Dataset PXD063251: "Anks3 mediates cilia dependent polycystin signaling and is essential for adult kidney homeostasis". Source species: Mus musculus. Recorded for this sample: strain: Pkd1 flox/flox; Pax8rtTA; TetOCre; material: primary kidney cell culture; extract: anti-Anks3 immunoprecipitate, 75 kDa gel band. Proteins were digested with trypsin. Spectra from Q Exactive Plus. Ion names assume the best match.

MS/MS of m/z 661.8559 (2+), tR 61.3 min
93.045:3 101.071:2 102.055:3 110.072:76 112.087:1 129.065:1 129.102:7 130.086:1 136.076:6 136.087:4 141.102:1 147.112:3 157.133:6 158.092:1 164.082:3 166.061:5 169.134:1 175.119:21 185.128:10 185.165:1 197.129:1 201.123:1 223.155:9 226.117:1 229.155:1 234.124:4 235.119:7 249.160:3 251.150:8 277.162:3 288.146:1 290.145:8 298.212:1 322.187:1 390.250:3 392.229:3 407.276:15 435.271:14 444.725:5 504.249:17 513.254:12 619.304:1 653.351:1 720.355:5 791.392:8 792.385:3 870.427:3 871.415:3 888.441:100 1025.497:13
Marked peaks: y1+ +R 175.12, y2+ +D 290.15, y5+ +SLE 619.30, y6+ +T 720.36, y7+ +A 791.39, y8+ +P 888.44, y8++ 444.73, y9+ +H 1025.50, y9++ 513.25, b2+ +AL 185.13, b3+ +I 298.21, b4+ +H 435.27, y1-NH3+ 158.09, y8-H2O+ 870.43, y8-NH3+ 871.42, y9-H2O++ 504.25, a2+ 157.13, a4+ 407.28, int(SL) 201.12, int(IH-CO) 223.16, int(HP) 235.12, int(IH) 251.15, immonium E 102.06, immonium H 110.07, immonium R-NH3 112.09
Ranking:
#1 ALIHPATSLEDR	firm, 99%
Molecular formula: C57H95N17O19 | Mass error: -1.3 ppm | Intensity explained: 85% | Backbone bonds with an ion: 8 of 11 | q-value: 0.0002 | Observed mass: 1321.697 Da | Cleavage: one end was not made by the enzyme | Order not fixed by the main ion series: A1-L2, S8-E10